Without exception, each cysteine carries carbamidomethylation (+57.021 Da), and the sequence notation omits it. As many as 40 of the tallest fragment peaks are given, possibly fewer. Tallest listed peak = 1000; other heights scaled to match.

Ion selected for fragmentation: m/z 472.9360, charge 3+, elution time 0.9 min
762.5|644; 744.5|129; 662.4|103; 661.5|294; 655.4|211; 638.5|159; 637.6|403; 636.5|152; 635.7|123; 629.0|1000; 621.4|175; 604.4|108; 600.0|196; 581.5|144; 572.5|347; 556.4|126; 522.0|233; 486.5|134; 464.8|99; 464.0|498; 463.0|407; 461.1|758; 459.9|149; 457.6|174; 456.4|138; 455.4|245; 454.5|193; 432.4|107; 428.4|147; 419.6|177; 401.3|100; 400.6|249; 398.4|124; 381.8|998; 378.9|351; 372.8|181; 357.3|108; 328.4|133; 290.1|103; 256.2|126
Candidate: AALTAAGVTGTASVVK, 0.99
Modified residues: none | Calculated monoisotopic mass: 1415.7984 Da | Precursor mass error: -8.6 ppm | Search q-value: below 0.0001 | Neutral mass: 1415.786 Da
Marked peaks: b3 = 256.2, b8(2+) or y3-NH3 = 328.4, b4 = 357.3, b9(2+) = 378.9, y8(2+) = 381.8, b10-H2O(2+) = 398.4, b5 = 428.4, y4 = 432.4, y10(2+) = 459.9, b7 = 556.4, y13(2+) = 581.5, y6 = 604.4, b8 = 655.4, y7 = 661.5, y7 M+1 = 662.4, y8 = 762.5

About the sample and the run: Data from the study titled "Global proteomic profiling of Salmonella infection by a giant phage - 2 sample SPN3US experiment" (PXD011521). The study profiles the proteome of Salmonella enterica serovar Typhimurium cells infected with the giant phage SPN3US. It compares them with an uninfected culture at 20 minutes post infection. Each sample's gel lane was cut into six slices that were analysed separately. Proteins were digested with trypsin. These spectra were measured on LTQ Orbitrap Velos. The fragment scans are low resolution (about ±0.5 m/z).